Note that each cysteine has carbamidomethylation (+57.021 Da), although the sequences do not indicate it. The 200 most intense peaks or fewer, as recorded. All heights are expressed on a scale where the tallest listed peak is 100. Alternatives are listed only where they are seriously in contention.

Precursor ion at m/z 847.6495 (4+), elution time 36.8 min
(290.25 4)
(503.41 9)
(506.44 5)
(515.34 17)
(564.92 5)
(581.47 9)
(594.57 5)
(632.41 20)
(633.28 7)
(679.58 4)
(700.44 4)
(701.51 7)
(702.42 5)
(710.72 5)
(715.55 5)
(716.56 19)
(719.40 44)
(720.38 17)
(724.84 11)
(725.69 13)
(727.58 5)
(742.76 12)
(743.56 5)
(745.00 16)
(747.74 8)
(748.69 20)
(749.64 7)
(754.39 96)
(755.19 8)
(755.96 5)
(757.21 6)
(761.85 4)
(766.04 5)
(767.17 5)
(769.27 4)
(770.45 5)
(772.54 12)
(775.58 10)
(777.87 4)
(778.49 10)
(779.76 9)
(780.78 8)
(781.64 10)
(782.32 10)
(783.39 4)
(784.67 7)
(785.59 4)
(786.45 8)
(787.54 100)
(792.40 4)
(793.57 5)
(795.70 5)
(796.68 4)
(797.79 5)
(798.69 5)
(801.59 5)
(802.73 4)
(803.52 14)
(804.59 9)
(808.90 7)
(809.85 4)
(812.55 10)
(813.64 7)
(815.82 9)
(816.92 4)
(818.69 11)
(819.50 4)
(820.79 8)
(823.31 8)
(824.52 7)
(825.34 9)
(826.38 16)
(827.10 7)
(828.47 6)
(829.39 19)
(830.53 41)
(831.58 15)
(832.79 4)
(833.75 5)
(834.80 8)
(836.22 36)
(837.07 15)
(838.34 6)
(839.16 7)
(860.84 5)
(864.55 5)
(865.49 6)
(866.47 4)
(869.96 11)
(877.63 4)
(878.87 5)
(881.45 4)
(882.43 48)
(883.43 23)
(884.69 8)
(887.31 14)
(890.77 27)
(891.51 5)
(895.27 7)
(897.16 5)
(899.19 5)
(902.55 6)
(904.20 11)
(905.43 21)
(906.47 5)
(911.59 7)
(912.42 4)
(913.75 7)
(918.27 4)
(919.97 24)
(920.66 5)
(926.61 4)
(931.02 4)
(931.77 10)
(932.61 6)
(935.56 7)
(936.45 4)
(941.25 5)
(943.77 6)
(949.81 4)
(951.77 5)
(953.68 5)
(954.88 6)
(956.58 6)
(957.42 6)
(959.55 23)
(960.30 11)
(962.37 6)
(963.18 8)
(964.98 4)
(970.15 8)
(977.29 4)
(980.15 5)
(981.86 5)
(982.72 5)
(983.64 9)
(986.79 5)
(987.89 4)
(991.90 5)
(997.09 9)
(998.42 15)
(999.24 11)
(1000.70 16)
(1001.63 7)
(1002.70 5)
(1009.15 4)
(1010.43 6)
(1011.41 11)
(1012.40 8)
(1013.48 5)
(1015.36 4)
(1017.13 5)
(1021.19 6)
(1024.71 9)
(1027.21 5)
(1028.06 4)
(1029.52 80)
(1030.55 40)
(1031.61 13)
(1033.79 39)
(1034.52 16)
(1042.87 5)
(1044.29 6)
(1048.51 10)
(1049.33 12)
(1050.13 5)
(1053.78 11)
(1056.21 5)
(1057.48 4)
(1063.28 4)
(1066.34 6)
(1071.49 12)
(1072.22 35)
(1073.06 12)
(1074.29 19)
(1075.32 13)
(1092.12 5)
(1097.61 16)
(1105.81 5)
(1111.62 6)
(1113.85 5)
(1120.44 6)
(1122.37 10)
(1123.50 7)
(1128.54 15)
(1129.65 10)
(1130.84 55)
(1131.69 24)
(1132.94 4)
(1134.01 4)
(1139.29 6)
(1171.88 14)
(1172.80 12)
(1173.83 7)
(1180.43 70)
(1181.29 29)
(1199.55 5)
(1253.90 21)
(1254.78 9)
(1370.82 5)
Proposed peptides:
#1 TQYQGDNHYELVKETPENLVFYSENVDR (99%)
Formula: C149H219N39O52; Theoretical neutral mass: 3386.5691 Da; Share of listed intensity explained: 36%; Backbone bonds with an ion: 11 of 27; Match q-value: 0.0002; Species: Mus musculus; Observed mass: 3386.569 Da
Fragment matches:
y2: 290.25
y4: 503.41
y5: 632.41
y6: 719.40
y7: 882.43
y8: 1029.52
y9: 1128.54
b12++: 724.84
b15++: 904.20
b18++: 1074.29
b19++: 1130.84
b19+++: 754.39
b20++: 1180.43
b20+++: 787.54
b21++: 1253.90
b21+++: 836.22
b26+++: 1033.79
b27+++: 1072.22
y5 isotope: 633.28
y6 isotope: 720.38
y7 isotope: 883.43
y8 isotope: 1030.55
y9 isotope: 1129.65

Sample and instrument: Material from Mus musculus was analysed. The study asks which retinal proteins change with elevated intraocular pressure in the magnetic microbead mouse model of glaucoma, with sex as a biological variable. Retinas from male and female ocular hypertensive and normotensive mice (n=4 per group) were analysed by label-free shotgun proteomics, with duplicate injections. Digest: trypsin. The experiment used LTQ Orbitrap Velos as its mass spectrometer. MS2 resolution: low (0.5 m/z tolerance).